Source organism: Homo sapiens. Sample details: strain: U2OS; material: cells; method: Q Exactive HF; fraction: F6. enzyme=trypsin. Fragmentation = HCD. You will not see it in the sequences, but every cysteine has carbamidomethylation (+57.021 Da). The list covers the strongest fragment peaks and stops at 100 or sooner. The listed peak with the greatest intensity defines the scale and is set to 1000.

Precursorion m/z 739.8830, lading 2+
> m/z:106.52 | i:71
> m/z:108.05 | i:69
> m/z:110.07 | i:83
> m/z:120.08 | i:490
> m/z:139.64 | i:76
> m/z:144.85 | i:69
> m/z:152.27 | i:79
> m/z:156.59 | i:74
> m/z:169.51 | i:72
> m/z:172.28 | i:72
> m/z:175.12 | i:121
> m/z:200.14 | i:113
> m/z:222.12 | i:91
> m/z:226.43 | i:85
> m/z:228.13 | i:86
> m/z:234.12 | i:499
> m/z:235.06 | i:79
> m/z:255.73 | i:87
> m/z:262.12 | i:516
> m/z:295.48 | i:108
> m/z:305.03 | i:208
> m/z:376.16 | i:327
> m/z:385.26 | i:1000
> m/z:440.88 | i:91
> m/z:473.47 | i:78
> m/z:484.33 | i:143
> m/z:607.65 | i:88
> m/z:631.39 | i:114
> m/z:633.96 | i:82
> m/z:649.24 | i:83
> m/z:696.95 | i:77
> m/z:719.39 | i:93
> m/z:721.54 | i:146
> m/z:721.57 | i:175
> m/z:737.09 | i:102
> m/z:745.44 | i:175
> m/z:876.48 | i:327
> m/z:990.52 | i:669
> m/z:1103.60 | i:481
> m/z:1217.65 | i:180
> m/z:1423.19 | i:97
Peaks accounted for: 175.12 y1, 385.26 y3, 484.33 y4, 631.39 y5, 745.44 y6, 876.48 y7, 990.52 y8, 1103.60 y9, 1217.65 y10, 262.12 b2, 376.16 b3, 234.12 a2, 200.14 internal NL-CO, 228.13 internal NL, 120.08 immonium F
Best match: NFNLNMNFVPLR (99%)
Modified residues: none; Formula: C67H103N19O17S; Monoisotopic mass: 1477.7500 Da; Explained intensity: 68%; Protein match: Zinc finger protein 84 (ZNF84, P51523); Protein positions: 113-124; Taxon: Homo sapiens; Residues the ladder does not order: N1-F2, P10-L11